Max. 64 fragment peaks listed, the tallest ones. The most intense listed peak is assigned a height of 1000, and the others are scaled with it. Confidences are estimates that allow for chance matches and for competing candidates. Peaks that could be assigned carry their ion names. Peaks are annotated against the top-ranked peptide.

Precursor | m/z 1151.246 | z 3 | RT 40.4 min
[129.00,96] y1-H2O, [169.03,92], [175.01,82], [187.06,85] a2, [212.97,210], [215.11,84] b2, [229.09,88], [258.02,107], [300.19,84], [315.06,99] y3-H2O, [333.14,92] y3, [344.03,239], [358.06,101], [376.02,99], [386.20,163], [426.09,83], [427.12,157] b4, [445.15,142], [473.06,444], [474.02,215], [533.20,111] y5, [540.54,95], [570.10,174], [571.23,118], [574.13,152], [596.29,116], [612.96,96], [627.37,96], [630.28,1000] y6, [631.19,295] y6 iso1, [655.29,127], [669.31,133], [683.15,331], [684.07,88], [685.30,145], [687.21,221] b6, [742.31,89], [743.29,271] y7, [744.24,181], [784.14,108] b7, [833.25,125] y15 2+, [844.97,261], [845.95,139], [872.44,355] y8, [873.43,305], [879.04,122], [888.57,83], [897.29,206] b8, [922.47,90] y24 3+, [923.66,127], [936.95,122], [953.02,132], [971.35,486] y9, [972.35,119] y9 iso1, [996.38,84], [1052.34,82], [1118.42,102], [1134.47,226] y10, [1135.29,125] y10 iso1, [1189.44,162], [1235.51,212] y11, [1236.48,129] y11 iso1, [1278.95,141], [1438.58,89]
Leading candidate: LTPDMEPIPC[+57.0215]KPIFFDLAMTYVELPSLEGK (prob. 99%)
Calculated monoisotopic mass: 3450.7165 Da | Intensity explained: 44% | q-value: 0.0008 | From protein: Signal recognition particle subunit SRP68 (Srp68, Q9VSS2) | Precursor neutral mass: 3450.716 Da | Residues whose order the peaks leave open: L1-T2, P3-D4, M5-E6, P9-F15, D16-M19, S26-L27, E28-K30

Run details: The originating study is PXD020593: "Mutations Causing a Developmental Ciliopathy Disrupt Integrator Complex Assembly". Species listed for the study: Drosophila melanogaster and Homo sapiens. enzyme=trypsin. Recorded on Orbitrap Fusion. Fragment tolerance: 0.5 m/z.